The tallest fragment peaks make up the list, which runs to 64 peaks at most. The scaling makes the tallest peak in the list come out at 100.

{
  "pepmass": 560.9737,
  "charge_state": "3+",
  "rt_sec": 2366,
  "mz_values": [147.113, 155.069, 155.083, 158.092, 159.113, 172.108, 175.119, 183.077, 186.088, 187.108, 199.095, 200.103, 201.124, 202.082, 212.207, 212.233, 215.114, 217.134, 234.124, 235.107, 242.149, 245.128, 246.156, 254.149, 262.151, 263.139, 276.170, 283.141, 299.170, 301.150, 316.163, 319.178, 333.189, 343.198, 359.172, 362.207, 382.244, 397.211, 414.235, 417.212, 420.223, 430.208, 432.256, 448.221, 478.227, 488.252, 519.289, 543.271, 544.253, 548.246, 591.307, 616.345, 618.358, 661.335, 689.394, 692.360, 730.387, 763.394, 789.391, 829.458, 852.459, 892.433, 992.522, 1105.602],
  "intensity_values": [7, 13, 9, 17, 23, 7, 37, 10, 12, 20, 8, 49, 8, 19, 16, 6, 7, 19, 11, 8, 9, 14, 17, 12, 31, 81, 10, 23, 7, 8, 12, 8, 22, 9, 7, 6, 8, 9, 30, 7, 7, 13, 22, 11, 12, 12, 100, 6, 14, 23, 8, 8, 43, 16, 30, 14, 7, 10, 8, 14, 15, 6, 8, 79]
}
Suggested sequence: VSNFKPGVYAVSVTGR (99%)
PTMs: none
Molecular formula: C76H121N21O22
Error: -0.1 ppm
Share of listed intensity explained: 62%
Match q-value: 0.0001
Protein: Transcription elongation factor SPT4 (SUPT4H1, P63272)
Protein positions: 77-92
Taxon: Homo sapiens
Order not shown by the fragments: V1-S2, P6-G7, T14-G15
Fragment matches: y(1)+ = 175.119, y(3)+ = 333.189, y(4)+ = 432.256, y(5)+ = 519.289, y(6)+ = 618.358, y(7)+ = 689.394, y(8)+ = 852.459, y(11)+ = 1105.602, b(2)+ = 187.108, b(3)+ = 301.150, b(4)+ = 448.221, b(7)+ = 730.387, b(8)+ = 829.458, b(9)+ = 992.522, y(1)-NH3+ = 158.092, y(2)-NH3+ = 215.114, y(3)-NH3+ = 316.163, b(3)-H2O+ = 283.141, b(4)-H2O+ = 430.208, b(9)-NH3++ = 488.252, a(2)+ = 159.113, a(4)+ = 420.223, internal-PG = 155.083, internal-VT = 201.124, internal-SN = 202.082, internal-YA = 235.107, internal-PGV = 254.149, internal-VY = 263.139, internal-FK = 276.170, internal-KPGV = 382.244, internal-PGVY = 417.212

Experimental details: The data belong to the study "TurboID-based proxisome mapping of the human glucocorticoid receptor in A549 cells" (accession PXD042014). Material from Homo sapiens was analysed. Sample conditions: strain: A549; material: cells; extract: streptavidin pull-down of biotinylated proteins. Digestion protease: trypsin. Run on Q Exactive HF, fragmented with HCD.